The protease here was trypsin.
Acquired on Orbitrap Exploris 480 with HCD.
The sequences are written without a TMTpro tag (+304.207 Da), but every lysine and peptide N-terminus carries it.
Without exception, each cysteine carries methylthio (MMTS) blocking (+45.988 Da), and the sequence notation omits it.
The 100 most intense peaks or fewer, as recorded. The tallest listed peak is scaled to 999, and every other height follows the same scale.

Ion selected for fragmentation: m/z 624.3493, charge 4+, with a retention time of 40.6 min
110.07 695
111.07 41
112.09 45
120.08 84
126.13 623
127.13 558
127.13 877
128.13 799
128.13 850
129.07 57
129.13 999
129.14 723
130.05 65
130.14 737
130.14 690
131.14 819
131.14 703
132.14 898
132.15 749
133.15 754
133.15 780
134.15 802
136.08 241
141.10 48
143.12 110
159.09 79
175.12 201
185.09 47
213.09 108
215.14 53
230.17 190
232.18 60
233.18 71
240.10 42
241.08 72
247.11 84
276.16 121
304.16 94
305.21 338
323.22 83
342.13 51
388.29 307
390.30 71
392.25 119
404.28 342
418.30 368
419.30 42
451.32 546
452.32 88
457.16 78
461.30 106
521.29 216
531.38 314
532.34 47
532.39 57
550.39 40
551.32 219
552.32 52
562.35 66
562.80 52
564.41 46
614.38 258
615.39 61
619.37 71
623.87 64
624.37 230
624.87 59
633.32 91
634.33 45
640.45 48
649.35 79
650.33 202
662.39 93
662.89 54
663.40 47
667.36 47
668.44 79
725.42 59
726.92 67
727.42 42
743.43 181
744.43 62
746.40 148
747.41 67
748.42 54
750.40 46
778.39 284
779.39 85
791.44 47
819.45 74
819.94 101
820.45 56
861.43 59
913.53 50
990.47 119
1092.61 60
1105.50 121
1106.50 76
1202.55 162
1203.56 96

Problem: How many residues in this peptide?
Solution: 13 residues long.

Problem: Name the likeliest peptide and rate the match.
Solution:
#1 SEEQLKEEGIEYK | very high, 99%

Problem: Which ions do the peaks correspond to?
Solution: 126.13 tag reporter; 127.13 tag reporter; 127.13 tag reporter; 128.13 tag reporter; 128.13 tag reporter; 129.13 tag reporter; 129.14 tag reporter; 130.14 tag reporter; 130.14 tag reporter; 131.14 tag reporter; 131.14 tag reporter; 132.14 tag reporter; 132.15 tag reporter; 133.15 tag reporter; 133.15 tag reporter; 134.15 tag reporter; 136.08 immonium Y; 305.21 intact tag; 392.25 b1+; 451.32 y1+; 452.32 y1+ isotope; 521.29 b2+; 614.38 y2+; 615.39 y2+ isotope; 650.33 b3+; 662.39 b6++; 662.89 b6++ isotope; 663.40 b6++ 2nd isotope; 725.42 y3-H2O+; 726.92 b7++; 727.42 b7++ isotope; 743.43 y3+; 744.43 y3+ isotope; 748.42 KEEG internal; 750.40 a4+; 778.39 b4+; 779.39 b4+ isotope; 791.44 b8++; 819.94 b9++; 820.45 b9++ isotope; 913.53 y5+